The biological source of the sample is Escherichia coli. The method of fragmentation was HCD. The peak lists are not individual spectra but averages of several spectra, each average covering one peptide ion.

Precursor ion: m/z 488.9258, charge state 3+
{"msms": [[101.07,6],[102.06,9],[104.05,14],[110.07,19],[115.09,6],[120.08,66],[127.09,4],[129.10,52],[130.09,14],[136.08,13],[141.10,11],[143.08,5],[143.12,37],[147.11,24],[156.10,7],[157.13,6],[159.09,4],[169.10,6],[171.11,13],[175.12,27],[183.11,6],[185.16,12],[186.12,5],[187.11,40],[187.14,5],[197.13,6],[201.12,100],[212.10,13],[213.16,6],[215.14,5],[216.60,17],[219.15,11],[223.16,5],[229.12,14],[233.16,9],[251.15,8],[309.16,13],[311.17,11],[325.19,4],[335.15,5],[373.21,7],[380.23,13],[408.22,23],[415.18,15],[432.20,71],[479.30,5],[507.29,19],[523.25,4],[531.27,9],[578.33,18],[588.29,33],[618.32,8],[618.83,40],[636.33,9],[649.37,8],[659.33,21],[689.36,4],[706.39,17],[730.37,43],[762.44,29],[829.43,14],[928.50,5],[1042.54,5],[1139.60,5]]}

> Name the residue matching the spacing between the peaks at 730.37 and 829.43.
The difference is 99.06, which corresponds to valine (V), residue mass 99.07.

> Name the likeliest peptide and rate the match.
DIPPNVVAAGVPC(+57.02)R
Chance of being right: 0.99

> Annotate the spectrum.
201.12  a2
432.20  y3
730.37  y7
618.83  y12 2+
143.12  int. VA-CO
588.29  y5
175.12  y1
408.22  int. PPNV
659.33  y6
507.29  int. PPNVV
578.33  int. PPNVVA
216.60  y3 2+
415.18  y3-NH3
229.12  b2
829.43  y8
171.11  int. VA
212.10  int. PN
309.16  int. PPN
311.17  int. PNV
531.27  y4
636.33  b6
618.32  b6-H2O
197.13  int. VP
115.09  int. AA-CO
143.08  int. AA
335.15  y2
928.50  y9
1042.54  y10
1139.60  y11
325.19  int. AGVP

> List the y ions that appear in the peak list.
y1, y2, y3, y4, y5, y6, y7, y8, y9, y10, y11 and y12.

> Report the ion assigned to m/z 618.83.
m/z 618.83 represents y12 2+, namely the last 12 residues (PPNVVAAGVPCR), charge 2+.

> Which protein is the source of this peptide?
Galactoside O-acetyltransferase (lacA, P07464), residues 167 to 180.